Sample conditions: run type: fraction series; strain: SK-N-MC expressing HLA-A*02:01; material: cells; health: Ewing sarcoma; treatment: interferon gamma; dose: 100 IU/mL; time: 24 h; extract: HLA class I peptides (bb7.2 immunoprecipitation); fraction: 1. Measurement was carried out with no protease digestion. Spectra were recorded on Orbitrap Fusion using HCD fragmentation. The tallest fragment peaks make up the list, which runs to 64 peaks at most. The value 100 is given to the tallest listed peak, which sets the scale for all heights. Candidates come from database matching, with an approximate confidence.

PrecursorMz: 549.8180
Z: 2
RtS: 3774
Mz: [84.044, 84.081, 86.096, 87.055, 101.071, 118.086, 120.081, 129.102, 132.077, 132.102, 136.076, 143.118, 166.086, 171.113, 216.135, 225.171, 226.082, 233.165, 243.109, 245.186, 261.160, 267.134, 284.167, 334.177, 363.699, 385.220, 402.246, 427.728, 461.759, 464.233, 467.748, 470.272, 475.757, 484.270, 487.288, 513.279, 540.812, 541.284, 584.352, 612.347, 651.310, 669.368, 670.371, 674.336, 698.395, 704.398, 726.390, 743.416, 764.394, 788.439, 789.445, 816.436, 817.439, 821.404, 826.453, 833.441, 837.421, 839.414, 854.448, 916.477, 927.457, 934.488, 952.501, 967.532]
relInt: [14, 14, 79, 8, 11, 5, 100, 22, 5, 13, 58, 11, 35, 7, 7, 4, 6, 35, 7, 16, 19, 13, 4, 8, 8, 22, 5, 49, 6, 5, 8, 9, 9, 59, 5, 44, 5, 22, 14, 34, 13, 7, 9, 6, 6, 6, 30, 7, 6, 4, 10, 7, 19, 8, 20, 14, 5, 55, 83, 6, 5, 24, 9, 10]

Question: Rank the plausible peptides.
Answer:
* RIDQVNQLL	very strong

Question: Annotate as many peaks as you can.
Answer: 84.044 = Imm-Q-NH3, 86.096 = Imm-L/I, 87.055 = Imm-N, 101.071 = Imm-Q, 132.102 = y1, 245.186 = y2, 363.699 = b6(2+), 385.220 = b3, 427.728 = b7(2+), 475.757 = b8-NH3(2+), 484.270 = b8(2+), 487.288 = y4, 513.279 = b4, 540.812 = prec-H2O(2+), 584.352 = a5, 612.347 = b5, 698.395 = a6, 726.390 = b6, 826.453 = a7, 837.421 = b7-NH3, 854.448 = b7, 967.532 = b8
Probably mixed in: FLSKVEETF (2+), giving 166.086 = y1, 261.160 = b2, 267.134 = y2, 704.398 = b6, 833.441 = b7, 839.414 = y7, 934.488 = b8, 952.501 = y8